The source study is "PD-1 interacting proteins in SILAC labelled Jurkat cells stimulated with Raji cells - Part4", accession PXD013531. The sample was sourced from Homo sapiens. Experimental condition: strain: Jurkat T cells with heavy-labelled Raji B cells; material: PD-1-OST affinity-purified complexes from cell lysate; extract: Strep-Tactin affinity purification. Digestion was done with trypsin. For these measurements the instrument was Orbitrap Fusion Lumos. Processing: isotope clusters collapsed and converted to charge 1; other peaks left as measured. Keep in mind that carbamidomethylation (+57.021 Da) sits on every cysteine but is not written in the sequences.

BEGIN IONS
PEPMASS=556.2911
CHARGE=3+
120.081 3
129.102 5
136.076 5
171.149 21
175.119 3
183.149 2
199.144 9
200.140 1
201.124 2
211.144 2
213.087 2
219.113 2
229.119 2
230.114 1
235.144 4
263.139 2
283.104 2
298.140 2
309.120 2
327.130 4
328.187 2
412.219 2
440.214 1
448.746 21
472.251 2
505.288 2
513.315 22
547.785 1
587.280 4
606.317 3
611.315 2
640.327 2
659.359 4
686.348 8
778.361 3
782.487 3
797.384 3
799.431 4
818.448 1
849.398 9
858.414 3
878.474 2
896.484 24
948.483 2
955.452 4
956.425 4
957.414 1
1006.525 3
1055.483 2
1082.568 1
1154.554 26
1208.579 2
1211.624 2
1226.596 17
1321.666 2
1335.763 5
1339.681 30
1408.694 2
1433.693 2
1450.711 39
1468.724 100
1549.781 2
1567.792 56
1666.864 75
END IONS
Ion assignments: -
Hits: not identified
Neutral mass: 1665.851 Da